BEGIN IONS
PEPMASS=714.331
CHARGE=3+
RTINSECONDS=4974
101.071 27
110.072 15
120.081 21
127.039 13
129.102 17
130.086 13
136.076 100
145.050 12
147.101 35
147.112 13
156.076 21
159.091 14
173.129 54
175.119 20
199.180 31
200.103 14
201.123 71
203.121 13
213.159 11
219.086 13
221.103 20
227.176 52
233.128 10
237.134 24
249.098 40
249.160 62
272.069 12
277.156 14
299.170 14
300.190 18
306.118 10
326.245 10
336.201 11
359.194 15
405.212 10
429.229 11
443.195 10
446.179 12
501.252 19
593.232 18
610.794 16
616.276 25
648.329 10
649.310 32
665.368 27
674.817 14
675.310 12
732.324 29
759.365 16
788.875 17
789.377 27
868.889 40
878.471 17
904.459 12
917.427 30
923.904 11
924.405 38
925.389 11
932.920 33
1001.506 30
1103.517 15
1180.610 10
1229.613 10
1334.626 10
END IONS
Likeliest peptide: YLQC[+57.0215]IDEIRGEDGATNMR
Est. probability: 0.90
Mods: carbamidomethylation on C4
Elemental formula: C87H141N27O32S2
Calculated mass: 2139.9677 Da
Explained intensity: 34%
Species: Chlamydomonas reinhardtii
Peak assignments:
175.12: y1
649.31: y6
674.82: y12++
732.32: y13++
788.88: y14++
868.89: y15++
932.92: y16++
277.16: b2
405.21: b3
923.90: y16-H2O++
924.41: y16-NH3++
249.16: a2
101.07: Q immonium
136.08: Y immonium
789.38: y14++ iso1
Likely interfering peptide: LLVWSAAGSNAPDK, 2+, precursor 714.88. Ions: y1 147.11, b2 227.18, b3 326.25, y3 359.19, y8 759.37, y10 917.43, y11 1103.52

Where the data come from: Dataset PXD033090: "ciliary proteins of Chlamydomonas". Sample source (organism): Chlamydomonas reinhardtii. Recorded for this sample: strain: 21gr (CC-1690, mt+); genotype: wild type; material: cilia. Enzyme: trypsin. Fragment spectra were generated by HCD and measured on Q Exactive HF.